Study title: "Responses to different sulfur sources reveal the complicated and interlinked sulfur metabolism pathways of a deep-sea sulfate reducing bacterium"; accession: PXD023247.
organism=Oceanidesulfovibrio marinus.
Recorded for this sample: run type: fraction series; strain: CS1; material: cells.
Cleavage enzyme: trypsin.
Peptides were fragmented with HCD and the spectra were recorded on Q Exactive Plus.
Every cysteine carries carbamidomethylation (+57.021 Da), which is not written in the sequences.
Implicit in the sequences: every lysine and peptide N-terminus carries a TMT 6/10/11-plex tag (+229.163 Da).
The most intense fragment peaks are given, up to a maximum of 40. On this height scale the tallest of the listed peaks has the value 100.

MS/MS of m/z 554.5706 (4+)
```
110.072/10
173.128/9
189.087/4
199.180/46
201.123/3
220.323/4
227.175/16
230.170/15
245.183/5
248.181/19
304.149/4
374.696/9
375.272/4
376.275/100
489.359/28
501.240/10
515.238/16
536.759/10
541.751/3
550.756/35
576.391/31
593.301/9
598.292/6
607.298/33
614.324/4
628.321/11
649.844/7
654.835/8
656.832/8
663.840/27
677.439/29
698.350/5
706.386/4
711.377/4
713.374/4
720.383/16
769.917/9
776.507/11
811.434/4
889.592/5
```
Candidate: LLTETSEDHALVTSLK - high, 90%
Precursor mass error: +0.9 ppm
Intensity explained: 57%
Cleavages seen: 7 of 15
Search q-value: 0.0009
Species: Oceanidesulfovibrio marinus
Annotated peaks:
  110.072 immonium H
  173.128 int(VT-CO)
  189.087 int(TS)
  201.123 int(VT)
  230.170 intact tag
  245.183 y2 2+
  376.275 y1
  489.359 y2
  576.391 y3
  628.321 b9 2+
  654.835 b10-H2O 2+
  663.840 b10 2+
  677.439 y4
  706.386 y11-NH3 2+
  711.377 b11-H2O 2+
  720.383 b11 2+
  769.917 b12 2+
  776.507 y5
  811.434 b13-H2O 2+
  889.592 y6